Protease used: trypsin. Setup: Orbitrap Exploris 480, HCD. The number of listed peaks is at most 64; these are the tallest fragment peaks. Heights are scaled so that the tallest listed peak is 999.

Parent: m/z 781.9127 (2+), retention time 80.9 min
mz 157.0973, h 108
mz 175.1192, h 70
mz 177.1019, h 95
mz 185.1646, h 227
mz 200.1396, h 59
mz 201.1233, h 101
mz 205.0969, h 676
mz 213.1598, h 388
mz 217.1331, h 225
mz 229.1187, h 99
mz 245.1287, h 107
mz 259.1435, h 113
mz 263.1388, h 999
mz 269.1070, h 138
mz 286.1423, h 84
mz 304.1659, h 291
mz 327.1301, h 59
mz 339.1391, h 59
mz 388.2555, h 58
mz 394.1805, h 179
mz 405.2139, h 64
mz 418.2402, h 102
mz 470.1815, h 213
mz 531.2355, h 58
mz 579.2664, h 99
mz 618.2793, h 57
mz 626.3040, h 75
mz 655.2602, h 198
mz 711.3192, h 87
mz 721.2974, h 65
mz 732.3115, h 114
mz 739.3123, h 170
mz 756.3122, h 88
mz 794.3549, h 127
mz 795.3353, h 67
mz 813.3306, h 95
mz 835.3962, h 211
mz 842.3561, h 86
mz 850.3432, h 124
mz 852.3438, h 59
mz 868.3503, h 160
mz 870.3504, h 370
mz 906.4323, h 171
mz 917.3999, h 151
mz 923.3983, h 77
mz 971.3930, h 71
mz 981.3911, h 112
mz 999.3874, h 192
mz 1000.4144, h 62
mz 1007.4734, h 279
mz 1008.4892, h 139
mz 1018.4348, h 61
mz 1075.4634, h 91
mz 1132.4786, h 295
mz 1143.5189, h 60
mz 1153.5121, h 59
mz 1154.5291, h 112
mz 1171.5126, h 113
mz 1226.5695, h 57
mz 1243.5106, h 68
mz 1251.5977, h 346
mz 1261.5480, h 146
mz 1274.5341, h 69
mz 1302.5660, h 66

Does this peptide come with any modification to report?
No modifications to list.

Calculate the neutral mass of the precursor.
Computed: 1561.811 Da. Method: (m/z − 1.00728) × 2.

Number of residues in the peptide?
16 residues in total.

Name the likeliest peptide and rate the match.
LVVPFTAGSASDTAAR
Confidence: secure

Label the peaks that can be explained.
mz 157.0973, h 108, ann ?
mz 175.1192, h 70, ann y1
mz 177.1019, h 95, ann ?
mz 185.1646, h 227, ann a2
mz 200.1396, h 59, ann ?
mz 201.1233, h 101, ann ?
mz 205.0969, h 676, ann ?
mz 213.1598, h 388, ann b2
mz 217.1331, h 225, ann ?
mz 229.1187, h 99, ann ?
mz 245.1287, h 107, ann ?
mz 259.1435, h 113, ann ?
mz 263.1388, h 999, ann ?
mz 269.1070, h 138, ann ?
mz 286.1423, h 84, ann ?
mz 304.1659, h 291, ann ?
mz 327.1301, h 59, ann ?
mz 339.1391, h 59, ann ?
mz 388.2555, h 58, ann ?
mz 394.1805, h 179, ann ?
mz 405.2139, h 64, ann ?
mz 418.2402, h 102, ann y4
mz 470.1815, h 213, ann ?
mz 531.2355, h 58, ann ?
mz 579.2664, h 99, ann ?
mz 618.2793, h 57, ann ?
mz 626.3040, h 75, ann y13++
mz 655.2602, h 198, ann ?
mz 711.3192, h 87, ann ?
mz 721.2974, h 65, ann ?
mz 732.3115, h 114, ann ?
mz 739.3123, h 170, ann ?
mz 756.3122, h 88, ann ?
mz 794.3549, h 127, ann ?
mz 795.3353, h 67, ann ?
mz 813.3306, h 95, ann ?
mz 835.3962, h 211, ann y9
mz 842.3561, h 86, ann ?
mz 850.3432, h 124, ann ?
mz 852.3438, h 59, ann ?
mz 868.3503, h 160, ann ?
mz 870.3504, h 370, ann ?
mz 906.4323, h 171, ann y10
mz 917.3999, h 151, ann ?
mz 923.3983, h 77, ann ?
mz 971.3930, h 71, ann ?
mz 981.3911, h 112, ann ?
mz 999.3874, h 192, ann ?
mz 1000.4144, h 62, ann ?
mz 1007.4734, h 279, ann y11
mz 1008.4892, h 139, ann ?
mz 1018.4348, h 61, ann ?
mz 1075.4634, h 91, ann ?
mz 1132.4786, h 295, ann ?
mz 1143.5189, h 60, ann ?
mz 1153.5121, h 59, ann ?
mz 1154.5291, h 112, ann y12
mz 1171.5126, h 113, ann ?
mz 1226.5695, h 57, ann ?
mz 1243.5106, h 68, ann ?
mz 1251.5977, h 346, ann y13
mz 1261.5480, h 146, ann ?
mz 1274.5341, h 69, ann ?
mz 1302.5660, h 66, ann ?

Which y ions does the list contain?
y1, y4, y9, y10, y11, y12 and y13.

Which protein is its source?
Extra-cytoplasmic solute receptor protein (bug, Q1LFI6), residues 32 to 47.

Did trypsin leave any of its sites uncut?
None present.